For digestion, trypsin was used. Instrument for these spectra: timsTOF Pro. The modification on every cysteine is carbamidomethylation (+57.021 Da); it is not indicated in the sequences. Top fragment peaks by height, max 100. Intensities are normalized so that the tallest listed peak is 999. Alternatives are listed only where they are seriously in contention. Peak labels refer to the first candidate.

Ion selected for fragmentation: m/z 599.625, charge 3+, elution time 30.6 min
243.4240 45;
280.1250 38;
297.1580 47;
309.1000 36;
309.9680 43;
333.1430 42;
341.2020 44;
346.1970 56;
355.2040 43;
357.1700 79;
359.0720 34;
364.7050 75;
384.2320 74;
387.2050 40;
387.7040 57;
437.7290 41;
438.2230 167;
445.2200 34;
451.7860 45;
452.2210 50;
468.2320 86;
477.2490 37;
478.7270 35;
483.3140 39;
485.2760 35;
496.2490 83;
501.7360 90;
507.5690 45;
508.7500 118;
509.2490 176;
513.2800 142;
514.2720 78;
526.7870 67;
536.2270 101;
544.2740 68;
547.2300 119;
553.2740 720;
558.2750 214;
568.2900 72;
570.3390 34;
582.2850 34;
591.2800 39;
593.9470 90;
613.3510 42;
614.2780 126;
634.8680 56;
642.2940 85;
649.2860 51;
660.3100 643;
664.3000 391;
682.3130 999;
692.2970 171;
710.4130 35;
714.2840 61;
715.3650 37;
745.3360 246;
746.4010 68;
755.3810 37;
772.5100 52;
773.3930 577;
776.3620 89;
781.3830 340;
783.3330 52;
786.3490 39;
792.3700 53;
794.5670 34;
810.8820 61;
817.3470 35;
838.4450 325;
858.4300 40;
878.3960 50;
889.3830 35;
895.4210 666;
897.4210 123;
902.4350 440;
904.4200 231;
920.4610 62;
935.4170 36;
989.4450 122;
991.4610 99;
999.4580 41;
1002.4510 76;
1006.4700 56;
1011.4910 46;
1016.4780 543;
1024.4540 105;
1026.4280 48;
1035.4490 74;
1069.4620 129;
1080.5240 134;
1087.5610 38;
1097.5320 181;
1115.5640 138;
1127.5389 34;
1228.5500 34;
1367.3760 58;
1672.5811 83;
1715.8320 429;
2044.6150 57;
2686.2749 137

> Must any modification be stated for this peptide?
Yes. To report: oxidation on M5.

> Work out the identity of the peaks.
496.2490 = y4 | 553.2740 = y5 | 682.3130 = y6 | 781.3830 = y7 | 895.4210 = y8 | 1024.4540 = y9 | 384.2320 = b3 | 513.2800 = b4 | 660.3100 = b5 | 773.3930 = b6 | 387.2050 = b6 2+ | 902.4350 = b7 | 1016.4780 = b8 | 508.7500 = b8 2+ | 1115.5640 = b9 | 558.2750 = b9 2+ | 664.3000 = y6-H2O | 333.1430 = y6-NH3 2+ | 878.3960 = y8-NH3 | 1006.4700 = y9-H2O | 642.2940 = b5-H2O | 755.3810 = b6-H2O | 999.4580 = b8-NH3 | 1097.5320 = b9-H2O | 614.2780 = b10-NH3 2+ | 593.9470 = precursor-NH3 3+ | 547.2300 = internal-RNEM(+15.99)

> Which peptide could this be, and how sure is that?
IRNEM(+15.99)LENVEGGYTR (near certain)